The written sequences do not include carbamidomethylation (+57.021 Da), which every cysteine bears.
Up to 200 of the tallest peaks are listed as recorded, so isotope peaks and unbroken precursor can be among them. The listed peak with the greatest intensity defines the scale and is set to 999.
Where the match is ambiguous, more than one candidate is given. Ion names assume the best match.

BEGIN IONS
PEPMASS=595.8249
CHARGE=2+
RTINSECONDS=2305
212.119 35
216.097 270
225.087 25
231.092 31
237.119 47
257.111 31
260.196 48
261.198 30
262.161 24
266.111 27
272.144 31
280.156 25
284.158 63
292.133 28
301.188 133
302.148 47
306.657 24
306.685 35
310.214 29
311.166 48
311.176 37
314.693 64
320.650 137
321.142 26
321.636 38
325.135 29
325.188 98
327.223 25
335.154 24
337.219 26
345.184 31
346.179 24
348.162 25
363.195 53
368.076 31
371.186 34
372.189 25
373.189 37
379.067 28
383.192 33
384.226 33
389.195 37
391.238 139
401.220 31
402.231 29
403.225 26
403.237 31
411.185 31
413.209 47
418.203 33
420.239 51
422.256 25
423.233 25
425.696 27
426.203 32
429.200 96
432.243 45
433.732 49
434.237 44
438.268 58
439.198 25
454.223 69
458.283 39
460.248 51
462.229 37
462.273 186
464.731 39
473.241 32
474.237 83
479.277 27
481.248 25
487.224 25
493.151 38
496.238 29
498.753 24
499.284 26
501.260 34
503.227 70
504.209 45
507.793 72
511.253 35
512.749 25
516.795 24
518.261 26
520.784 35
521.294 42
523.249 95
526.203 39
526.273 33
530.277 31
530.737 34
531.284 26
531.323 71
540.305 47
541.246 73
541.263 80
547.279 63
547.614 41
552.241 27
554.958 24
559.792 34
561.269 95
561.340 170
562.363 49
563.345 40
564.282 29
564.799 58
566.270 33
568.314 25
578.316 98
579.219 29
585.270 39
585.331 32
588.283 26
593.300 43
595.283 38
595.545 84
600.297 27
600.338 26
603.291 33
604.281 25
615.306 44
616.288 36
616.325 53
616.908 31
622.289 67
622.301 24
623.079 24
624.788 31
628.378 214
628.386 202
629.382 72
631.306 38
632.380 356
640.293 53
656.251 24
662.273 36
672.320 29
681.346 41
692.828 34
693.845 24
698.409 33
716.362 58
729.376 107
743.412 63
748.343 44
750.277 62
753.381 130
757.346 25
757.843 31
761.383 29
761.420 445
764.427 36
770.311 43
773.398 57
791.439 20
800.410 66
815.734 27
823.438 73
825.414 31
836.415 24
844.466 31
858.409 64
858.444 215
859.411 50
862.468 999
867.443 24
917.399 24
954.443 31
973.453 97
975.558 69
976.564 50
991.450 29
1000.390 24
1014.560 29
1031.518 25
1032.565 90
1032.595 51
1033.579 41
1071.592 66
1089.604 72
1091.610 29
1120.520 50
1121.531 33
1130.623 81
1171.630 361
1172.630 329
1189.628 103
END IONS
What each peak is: 260.196 is y2 +LK, 391.238 is y3 +M, 462.273 is y4 +A, 561.340 is y5 +V, 632.380 is y6 +A, 761.420 is y7 +E, 862.468 is y8 +T, 975.558 is y9 +L, 1032.565 is y10 +G, 516.795 is y10^2+, 1089.604 is y11 +G, 216.097 is b3 +TGG, 729.376 is b8, 800.410 is b9 +A, 743.412 is y7-18, 844.466 is y8-18, 479.277 is y9-18^2+, 1014.560 is y10-18, 507.793 is y10-18^2+, 1071.592 is y11-18, 311.176 is b4-18, 541.263 is b6-18, 373.189 is int. AVAM, 976.564 is y9 iso1
Best hit: TGGLTEAVAMLK
Conf.: 99%
Also possible: none
Modified residues: none; Chemical formula: C51H91N13O17S; Protein's organism: Caulobacter vibrioides; Neutral mass: 1189.635 Da
Apparently also in the isolation window: HPGHPNLLETYFDDDPKVER, charge 4, m/z 595.54; its peaks: 429.200 is b4, 531.323 is y4, 628.378 is y5, 640.293 is b6, 753.381 is b7, 973.453 is y8, 1120.520 is y9

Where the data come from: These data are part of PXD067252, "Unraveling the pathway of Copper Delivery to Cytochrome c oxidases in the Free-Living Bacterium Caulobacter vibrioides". The specimen is from Caulobacter vibrioides NA1000. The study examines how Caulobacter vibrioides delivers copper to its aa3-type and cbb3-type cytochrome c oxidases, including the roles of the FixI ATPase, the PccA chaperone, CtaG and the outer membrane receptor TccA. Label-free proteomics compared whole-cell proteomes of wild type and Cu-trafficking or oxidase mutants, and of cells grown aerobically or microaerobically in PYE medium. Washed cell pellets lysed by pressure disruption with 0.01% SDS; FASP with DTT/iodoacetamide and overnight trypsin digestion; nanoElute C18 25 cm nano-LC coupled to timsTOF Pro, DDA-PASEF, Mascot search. Recorded for this sample: strain: NA1000; material: whole cells. Proteolysis was carried out with trypsin. The instrument used was timsTOF Pro.